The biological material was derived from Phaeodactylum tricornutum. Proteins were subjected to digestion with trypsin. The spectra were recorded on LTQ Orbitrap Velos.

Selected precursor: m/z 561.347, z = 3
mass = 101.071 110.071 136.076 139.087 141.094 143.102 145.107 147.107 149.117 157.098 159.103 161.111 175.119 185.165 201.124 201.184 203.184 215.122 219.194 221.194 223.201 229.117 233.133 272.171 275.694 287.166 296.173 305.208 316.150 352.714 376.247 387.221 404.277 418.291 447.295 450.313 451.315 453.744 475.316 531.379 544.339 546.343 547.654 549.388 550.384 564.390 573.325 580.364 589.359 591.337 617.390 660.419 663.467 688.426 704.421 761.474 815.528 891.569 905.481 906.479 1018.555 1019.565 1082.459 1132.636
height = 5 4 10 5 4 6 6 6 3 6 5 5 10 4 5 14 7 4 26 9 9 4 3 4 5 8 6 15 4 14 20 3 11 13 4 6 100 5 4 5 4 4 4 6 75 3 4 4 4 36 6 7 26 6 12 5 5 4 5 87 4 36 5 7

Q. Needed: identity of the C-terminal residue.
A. Lysine, symbol K.

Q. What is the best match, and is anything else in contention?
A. [iTRAQ8plex]-ASQLSDLLVK[iTRAQ8plex]
P(correct): 99%

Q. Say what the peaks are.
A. 101.071 [imm(Q)], 201.124 [LS internal], 229.117 [DL internal], 275.694 [y2++], 305.208 [whole tag], 316.150 [LSD internal], 376.247 [b1+], 451.315 [y1+], 546.343 [y7++], 550.384 [y2+], 573.325 [b3-H2O+], 591.337 [b3+], 663.467 [y3+], 704.421 [b4+], 891.569 [y5+], 906.479 [b6+], 1019.565 [b7+], 1132.636 [b8+]

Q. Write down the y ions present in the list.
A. y1, y2, y3, y5 and y7.

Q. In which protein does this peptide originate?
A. MAP65_ASE1 (PHATRDRAFT_43122, B7FQQ0), residues 100 to 109.

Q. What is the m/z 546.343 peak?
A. m/z: 546.343 | Ion: y7++ | Description: the last 7 residues (LSDLLVK), charge 2+

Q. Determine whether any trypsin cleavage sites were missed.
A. No, none.